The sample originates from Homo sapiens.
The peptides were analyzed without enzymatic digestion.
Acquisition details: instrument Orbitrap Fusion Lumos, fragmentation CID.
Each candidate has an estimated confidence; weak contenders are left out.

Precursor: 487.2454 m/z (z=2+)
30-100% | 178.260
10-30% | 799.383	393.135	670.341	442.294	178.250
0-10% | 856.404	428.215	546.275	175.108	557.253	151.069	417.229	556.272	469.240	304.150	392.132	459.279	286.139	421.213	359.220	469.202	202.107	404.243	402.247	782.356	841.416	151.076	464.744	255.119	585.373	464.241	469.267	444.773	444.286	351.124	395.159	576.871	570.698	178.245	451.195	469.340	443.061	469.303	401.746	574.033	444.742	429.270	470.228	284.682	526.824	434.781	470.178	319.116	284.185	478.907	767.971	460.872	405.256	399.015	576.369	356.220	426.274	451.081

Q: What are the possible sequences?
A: {"NLAEELEGV": "almost certain"}

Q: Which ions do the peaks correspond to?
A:
mz,ion
175.108,y2
286.139,y3-H2O
304.150,y3
417.229,y4
428.215,b4
546.275,y5
557.253,b5
670.341,b6
782.356,b7-NH3
799.383,b7
856.404,b8

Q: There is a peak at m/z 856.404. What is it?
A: m/z 856.404: b8, the first 8 residues (NLAEELEG), charge 1+.

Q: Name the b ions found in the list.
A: b4, b5, b6, b7 and b8.

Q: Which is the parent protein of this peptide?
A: Nestin (NES, P48681), residues 83 to 91.

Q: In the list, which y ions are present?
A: y2, y3, y4 and y5.